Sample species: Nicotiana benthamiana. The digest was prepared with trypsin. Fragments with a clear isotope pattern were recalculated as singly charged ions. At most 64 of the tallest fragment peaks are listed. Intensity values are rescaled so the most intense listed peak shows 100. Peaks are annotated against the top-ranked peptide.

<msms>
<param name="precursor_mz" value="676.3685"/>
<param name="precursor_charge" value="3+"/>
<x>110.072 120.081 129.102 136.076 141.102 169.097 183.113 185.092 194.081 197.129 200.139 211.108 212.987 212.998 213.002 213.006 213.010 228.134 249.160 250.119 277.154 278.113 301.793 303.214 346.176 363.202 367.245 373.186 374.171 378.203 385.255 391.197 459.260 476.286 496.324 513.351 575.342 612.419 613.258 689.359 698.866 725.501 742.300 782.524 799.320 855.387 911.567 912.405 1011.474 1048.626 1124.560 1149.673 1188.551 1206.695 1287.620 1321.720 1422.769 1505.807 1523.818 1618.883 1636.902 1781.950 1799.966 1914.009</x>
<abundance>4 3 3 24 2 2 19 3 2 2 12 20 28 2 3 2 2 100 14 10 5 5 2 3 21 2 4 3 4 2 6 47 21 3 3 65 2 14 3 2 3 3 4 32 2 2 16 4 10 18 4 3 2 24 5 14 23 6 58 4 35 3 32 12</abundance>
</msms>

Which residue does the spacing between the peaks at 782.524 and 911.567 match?
The gap is 129.043, which matches glutamate (E), residue mass 129.043.

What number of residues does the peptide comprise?
18 residues.

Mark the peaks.
303.214 = y2 +RK, 513.351 = y4 +PL, 612.419 = y5 +V, 725.501 = y6 +L, 782.524 = y7 +G, 911.567 = y8 +E, 1048.626 = y9 +H, 1149.673 = y10 +T, 575.342 = y10++, 1206.695 = y11 +G, 1321.720 = y12 +D, 1422.769 = y13 +T, 1523.818 = y14 +T, 1636.902 = y15 +L, 1799.966 = y16 +Y, 1914.009 = y17 +N, 228.134 = b2 +LN, 391.197 = b3 +Y, 129.102 = y1-H2O, 496.324 = y4-NH3, 1505.807 = y14-H2O, 1618.883 = y15-H2O, 1781.950 = y16-H2O, 211.108 = b2-NH3, 373.186 = b3-H2O, 374.171 = b3-NH3, 200.139 = a2, 363.202 = a3, 197.129 = int VP, 249.160 = int YL-CO, 250.119 = int NY-CO, 277.154 = int YL, 278.113 = int NY, 367.245 = int PLR, 378.203 = int YLT, 110.072 = immonium H, 136.076 = immonium Y

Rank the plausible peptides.
LNYLTTDGTHEGLVPLRK (0.99)

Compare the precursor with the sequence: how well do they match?
-0.5 ppm, based on a calculated m/z of 676.3689.

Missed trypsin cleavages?
1, on the C-terminal side of R17.

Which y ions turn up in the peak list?
y2, y4, y5, y6, y7, y8, y9, y10, y11, y12, y13, y14, y15, y16 and y17.